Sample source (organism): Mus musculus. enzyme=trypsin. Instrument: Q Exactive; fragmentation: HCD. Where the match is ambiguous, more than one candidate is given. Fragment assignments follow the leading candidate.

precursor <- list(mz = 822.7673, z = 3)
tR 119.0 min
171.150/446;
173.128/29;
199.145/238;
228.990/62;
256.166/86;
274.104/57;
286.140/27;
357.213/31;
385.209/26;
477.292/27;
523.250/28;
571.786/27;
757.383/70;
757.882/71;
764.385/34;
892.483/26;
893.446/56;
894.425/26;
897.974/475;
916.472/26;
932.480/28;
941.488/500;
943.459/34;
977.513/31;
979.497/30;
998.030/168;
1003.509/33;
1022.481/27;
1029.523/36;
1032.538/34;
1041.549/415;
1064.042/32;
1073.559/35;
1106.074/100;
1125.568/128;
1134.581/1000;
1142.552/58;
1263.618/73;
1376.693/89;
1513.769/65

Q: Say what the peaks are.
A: 764.385 -> y_7 | 893.446 -> y_8 +E | 1022.481 -> y_9 +E | 1263.618 -> y_11 +QL | 1376.693 -> y_12 +L | 1513.769 -> y_13 +H | 757.383 -> y_13²⁺ | 897.974 -> y_16²⁺ +PAL | 941.488 -> y_17²⁺ +S | 998.030 -> y_18²⁺ +L | 1041.549 -> y_19²⁺ +S | 1106.074 -> y_20²⁺ +E | 1134.581 -> y_21²⁺ +G | 199.145 -> b_2 +VV | 256.166 -> b_3 +G | 385.209 -> b_4 +E | 932.480 -> y_17-H2O²⁺ | 1032.538 -> y_19-H2O²⁺ | 1125.568 -> y_21-H2O²⁺ | 171.150 -> a_2 | 357.213 -> a_4 | 274.104 -> int GES | 286.140 -> int VGE | 757.882 -> y_13²⁺ iso1

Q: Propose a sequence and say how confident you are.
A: VVGESLSPALHLQLEESTGSREK, very strong

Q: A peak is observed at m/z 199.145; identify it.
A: m/z: 199.145 | Ion: b_2 | Description: the first 2 residues (VV), charge 1+